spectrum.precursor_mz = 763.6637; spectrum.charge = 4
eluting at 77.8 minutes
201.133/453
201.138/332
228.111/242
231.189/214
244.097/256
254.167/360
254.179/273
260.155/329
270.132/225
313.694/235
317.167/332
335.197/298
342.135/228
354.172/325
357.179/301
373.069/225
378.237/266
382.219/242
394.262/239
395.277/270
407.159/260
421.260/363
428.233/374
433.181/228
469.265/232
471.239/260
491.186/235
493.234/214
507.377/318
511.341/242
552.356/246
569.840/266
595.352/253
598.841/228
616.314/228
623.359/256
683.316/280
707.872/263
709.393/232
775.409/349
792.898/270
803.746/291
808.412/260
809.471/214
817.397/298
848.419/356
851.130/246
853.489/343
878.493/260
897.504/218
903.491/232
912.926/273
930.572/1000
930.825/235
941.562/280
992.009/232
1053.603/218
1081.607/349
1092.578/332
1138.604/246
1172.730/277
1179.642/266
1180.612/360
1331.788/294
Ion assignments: y8 at 930.57, y10 at 1172.73, y19++ at 1092.58, b3 at 357.18, b9 at 1081.61, b13-NH3++ at 817.40
Plausible peptides:
1. DLQLERINVYYNEATGNKYVPRAILV: uncertain, 60%
2. another sequence or form: uncertain, 40%

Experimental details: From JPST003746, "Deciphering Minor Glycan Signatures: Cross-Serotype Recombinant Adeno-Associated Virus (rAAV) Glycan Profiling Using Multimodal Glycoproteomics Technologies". Sample conditions: organism: adeno-associated virus (recombinant vector); strain: AAV serotype 5; material: purified recombinant AAV vector preparation. Proteolytic enzyme: Asp-N. Run on timsTOF fleX MALDI-2.